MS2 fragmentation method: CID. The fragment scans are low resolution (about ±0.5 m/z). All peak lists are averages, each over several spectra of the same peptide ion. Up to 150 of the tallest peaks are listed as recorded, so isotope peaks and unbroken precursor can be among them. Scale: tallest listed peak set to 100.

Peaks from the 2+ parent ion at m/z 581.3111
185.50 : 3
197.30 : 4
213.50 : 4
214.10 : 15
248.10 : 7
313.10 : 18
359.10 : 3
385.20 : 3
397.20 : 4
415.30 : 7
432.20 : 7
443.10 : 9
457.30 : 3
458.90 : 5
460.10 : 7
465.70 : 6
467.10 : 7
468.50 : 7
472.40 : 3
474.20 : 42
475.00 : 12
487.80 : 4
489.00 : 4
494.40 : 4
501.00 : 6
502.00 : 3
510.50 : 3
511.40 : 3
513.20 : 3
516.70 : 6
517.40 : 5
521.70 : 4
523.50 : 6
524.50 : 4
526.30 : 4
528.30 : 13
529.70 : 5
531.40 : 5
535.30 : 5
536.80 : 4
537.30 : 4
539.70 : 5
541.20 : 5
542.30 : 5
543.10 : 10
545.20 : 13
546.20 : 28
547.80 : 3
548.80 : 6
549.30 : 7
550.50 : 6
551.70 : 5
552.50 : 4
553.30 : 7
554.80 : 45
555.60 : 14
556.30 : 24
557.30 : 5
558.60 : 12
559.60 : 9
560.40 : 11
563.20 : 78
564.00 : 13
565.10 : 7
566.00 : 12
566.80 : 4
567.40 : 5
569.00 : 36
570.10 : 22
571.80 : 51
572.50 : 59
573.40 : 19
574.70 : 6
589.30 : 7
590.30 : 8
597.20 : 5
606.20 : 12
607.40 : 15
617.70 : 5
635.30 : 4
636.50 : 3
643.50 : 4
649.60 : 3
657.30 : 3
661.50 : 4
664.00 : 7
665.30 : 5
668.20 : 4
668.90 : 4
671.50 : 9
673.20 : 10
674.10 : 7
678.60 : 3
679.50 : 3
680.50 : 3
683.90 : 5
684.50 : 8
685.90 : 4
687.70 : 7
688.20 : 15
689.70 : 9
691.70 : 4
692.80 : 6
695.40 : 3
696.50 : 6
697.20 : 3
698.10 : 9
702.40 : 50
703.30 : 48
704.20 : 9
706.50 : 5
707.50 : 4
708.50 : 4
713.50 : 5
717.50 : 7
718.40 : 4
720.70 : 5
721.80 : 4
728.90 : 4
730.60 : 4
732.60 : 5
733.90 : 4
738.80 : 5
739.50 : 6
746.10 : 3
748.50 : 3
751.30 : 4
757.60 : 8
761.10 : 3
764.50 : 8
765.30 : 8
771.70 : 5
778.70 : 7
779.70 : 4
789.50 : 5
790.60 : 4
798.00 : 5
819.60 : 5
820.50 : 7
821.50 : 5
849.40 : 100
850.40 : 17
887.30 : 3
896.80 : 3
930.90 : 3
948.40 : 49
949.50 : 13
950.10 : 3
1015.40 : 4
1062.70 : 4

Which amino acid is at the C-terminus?
The residue is lysine (K).

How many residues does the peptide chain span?
It has 10 residues.

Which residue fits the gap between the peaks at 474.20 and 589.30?
Gap 115.10: aspartate (D), residue mass 115.03.

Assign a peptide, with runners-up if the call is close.
VNVFLDPETK
Assignment confidence: 0.99
Other contenders: none

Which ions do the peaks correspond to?
y2+ at 248.10 | y4+ at 474.20 | y5+ at 589.30 | y6+ at 702.40 | y7+ at 849.40 | y8+ at 948.40 | b2+ at 214.10 | b3+ at 313.10 | b6+ at 688.20 | b9+ at 1015.40 | b4-NH3+ at 443.10 | b5-NH3+ at 556.30 | parent-H2O++ at 572.50 | b5-NH3+ 13C at 557.30 | y7+ 13C at 850.40 | y8+ 13C at 949.50

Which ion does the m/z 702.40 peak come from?
The signal at m/z 702.40 is annotated y6+: the last 6 residues (LDPETK), charge 1+.

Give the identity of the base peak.
What appears at m/z 849.40 is y7+, namely the last 7 residues (FLDPETK), charge 1+.

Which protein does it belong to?
Uncharacterized protein C1734.10c (SPBC1734.10c, O74751), residues 12 to 21.